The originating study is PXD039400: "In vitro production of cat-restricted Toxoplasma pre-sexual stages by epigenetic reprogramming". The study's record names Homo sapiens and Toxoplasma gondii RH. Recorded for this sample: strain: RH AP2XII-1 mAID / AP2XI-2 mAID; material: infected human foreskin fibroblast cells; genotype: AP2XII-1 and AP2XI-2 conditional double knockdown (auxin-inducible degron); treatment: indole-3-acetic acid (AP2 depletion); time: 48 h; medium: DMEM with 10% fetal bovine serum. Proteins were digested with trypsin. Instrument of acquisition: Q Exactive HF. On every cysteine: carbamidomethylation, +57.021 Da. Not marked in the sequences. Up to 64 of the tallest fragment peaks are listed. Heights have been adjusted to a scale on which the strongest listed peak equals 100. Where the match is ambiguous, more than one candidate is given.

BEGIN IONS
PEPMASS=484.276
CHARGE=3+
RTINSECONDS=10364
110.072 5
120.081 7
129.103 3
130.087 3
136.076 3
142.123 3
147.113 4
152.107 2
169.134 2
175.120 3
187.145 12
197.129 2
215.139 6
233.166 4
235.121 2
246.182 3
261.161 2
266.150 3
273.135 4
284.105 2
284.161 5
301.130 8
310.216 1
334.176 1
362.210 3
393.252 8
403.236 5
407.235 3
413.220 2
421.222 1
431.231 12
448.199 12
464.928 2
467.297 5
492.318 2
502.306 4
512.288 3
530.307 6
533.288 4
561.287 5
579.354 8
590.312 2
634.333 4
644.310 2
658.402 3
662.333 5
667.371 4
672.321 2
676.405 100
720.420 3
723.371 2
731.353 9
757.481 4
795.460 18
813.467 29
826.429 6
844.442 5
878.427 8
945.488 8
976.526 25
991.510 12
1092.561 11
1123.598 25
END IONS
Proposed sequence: LTLFYHPSVFVK
ID confidence: 99%
PTMs: none
Protein: Translation initiation factor eIF2B subunit gamma (BN1205_038040, A0A125YNU4)
Taxon: Toxoplasma gondii
Order not shown by the fragments: L1-T2
Explained peaks: 110.072 Imm-H | 120.081 Imm-F | 129.103 y1-H2O | 130.087 y1-NH3 | 136.076 Imm-Y | 147.113 y1 | 187.145 a2 | 197.129 y3++ | 215.139 b2 | 233.166 internal LF-CO | 235.121 internal HP | 246.182 y2 | 261.161 internal LF | 266.150 internal PSV-H2O | 273.135 internal YH-CO | 284.161 internal PSV | 301.130 internal YH | 310.216 b3-H2O | 334.176 internal SVF | 362.210 internal TLF | 393.252 y3 | 407.235 y7++ | 421.222 internal HPSV | 431.231 internal PSVF | 448.199 internal FYH | 492.318 y4 | 561.287 internal LFYH | 579.354 y5 | 676.405 y6 | 795.460 y7-H2O | 813.467 y7 | 976.526 y8 | 1123.598 y9